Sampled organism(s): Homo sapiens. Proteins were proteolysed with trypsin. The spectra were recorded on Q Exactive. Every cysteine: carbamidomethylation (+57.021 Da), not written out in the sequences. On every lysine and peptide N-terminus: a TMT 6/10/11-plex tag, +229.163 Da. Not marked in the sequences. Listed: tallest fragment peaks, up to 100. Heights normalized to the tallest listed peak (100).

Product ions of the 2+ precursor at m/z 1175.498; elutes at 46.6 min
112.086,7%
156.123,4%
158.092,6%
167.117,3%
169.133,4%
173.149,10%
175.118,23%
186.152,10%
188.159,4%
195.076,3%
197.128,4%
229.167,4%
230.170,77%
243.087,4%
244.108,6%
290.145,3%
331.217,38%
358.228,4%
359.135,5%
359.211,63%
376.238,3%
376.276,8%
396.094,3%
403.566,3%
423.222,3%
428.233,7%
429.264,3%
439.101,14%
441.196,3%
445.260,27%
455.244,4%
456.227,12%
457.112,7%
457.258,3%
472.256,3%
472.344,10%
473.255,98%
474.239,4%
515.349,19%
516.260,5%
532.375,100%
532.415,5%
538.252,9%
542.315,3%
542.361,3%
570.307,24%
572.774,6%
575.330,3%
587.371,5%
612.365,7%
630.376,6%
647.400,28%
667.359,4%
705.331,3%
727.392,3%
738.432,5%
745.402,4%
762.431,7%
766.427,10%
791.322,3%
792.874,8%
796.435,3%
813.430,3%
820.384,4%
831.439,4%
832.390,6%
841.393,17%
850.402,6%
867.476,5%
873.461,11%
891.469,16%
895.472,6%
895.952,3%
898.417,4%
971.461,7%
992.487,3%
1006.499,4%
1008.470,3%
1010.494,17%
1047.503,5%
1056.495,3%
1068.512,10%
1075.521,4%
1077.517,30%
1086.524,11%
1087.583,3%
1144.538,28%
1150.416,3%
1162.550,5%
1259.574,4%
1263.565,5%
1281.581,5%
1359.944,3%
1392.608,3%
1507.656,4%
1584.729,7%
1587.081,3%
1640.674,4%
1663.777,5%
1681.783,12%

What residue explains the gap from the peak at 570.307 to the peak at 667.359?
The residue matching the gap of 97.052 is proline (P), residue mass 97.053.

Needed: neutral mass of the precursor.
2348.981 Da, which is the difference m/z − 1.00728 multiplied by 2.

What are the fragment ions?
175.12 = y1, 532.38 = y2, 647.40 = y3, 762.43 = y4, 891.47 = y5, 1006.50 = y6, 359.21 = b1, 473.26 = b2, 570.31 = b3, 667.36 = b4, 766.43 = b5, 895.47 = b6, 1010.49 = b7, 158.09 = y1-NH3, 515.35 = y2-NH3, 630.38 = y3-NH3, 745.40 = y4-NH3, 873.46 = y5-H2O, 1075.52 = y7-H3PO4, 455.24 = b2-H2O, 456.23 = b2-NH3, 992.49 = b7-H2O, 331.22 = a1, 445.26 = a2, 542.32 = a3, 738.43 = a5, 867.48 = a6, 169.13 = internal PV-CO, 197.13 = internal PV, 423.22 = internal PPVE, 441.20 = internal PVED, 538.25 = internal PPVED, 112.09 = Imm-R-NH3, 230.17 = tag ion

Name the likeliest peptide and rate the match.
ENPPVEDS[Phospho]S[Phospho]DEDDKR
Conf.: 0.99

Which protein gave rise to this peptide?
Dolichyl-diphosphooligosaccharide--protein glycosyltransferase subunit STT3B (STT3B, Q8TCJ2), residues 491 to 505.

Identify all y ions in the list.
y1, y2, y3, y4, y5 and y6.